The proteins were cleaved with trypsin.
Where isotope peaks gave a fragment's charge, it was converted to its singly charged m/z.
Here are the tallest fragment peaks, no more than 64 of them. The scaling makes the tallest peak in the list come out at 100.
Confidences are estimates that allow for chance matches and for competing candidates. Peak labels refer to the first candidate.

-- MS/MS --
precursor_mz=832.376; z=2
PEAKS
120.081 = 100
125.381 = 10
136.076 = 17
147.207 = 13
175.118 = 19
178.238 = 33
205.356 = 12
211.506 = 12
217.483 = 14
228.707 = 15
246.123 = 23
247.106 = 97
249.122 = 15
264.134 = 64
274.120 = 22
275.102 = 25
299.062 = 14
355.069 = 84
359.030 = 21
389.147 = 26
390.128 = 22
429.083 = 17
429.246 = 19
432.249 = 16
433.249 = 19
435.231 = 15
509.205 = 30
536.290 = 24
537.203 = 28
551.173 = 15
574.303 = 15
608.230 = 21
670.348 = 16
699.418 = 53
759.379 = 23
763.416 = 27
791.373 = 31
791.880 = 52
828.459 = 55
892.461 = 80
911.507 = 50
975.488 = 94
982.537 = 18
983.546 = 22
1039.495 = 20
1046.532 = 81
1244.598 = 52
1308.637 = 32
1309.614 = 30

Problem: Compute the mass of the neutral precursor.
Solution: A neutral mass of 1662.737 Da follows from (m/z − 1.00728) × 2.

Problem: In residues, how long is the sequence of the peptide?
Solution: Residues: 13.

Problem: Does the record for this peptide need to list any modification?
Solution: Yes. What should be reported: oxidation on M6 and oxidation on M11.

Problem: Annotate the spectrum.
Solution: 120.081 = imm(F), 136.076 = imm(Y), 175.118 = y1, 264.134 = a2, 274.120 = b2-H2O, 275.102 = b2-NH3, 389.147 = b3-H2O, 390.128 = b3-NH3, 536.290 = y4, 537.203 = b4-NH3, 608.230 = b5-NH3, 699.418 = y6-CH4SO, 763.416 = y6, 828.459 = y7-CH4SO, 892.461 = y7, 1039.495 = y8, 1046.532 = y9-CH4SO, 1308.637 = y11-CH4SO

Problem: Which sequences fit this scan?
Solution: QYDFAM(+15.99)ENLTM(+15.99)IR
Confidence: almost certain, 99%

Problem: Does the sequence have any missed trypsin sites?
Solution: No missed sites.